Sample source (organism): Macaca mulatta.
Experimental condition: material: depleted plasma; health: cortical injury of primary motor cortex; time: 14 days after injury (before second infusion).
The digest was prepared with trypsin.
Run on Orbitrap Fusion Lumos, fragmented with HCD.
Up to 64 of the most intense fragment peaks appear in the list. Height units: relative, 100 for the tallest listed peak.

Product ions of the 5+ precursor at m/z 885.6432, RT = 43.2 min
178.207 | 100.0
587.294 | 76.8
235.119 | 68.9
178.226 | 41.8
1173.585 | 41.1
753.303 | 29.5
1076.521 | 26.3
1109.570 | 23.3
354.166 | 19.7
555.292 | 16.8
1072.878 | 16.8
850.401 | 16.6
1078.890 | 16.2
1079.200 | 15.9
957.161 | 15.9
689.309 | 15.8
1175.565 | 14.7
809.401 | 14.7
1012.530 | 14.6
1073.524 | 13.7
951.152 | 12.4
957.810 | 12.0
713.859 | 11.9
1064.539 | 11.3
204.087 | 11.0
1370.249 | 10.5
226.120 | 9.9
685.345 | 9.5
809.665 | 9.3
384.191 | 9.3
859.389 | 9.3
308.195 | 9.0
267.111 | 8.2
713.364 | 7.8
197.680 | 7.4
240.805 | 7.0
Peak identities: y6+ at 753.303; y9+ at 1076.521; y10+ at 1173.585; y10++ at 587.294; b2+ at 235.119; b15++ at 859.389; y6-CH4SO+ at 689.309; y9-CH4SO+ at 1012.530; y10-CH4SO++ at 555.292; b3-H2O+ at 354.166; b15-H2O++ at 850.401; b20-NH3++ at 1175.565; int PQ at 226.120; int HE at 267.111; int PPL at 308.195; int PQGT at 384.191
First choice: HPHEPHEHGRPPPPDKRDHLHGPPLPQGTPPLLPM(+15.99)SC(+57.02)SR [0.60]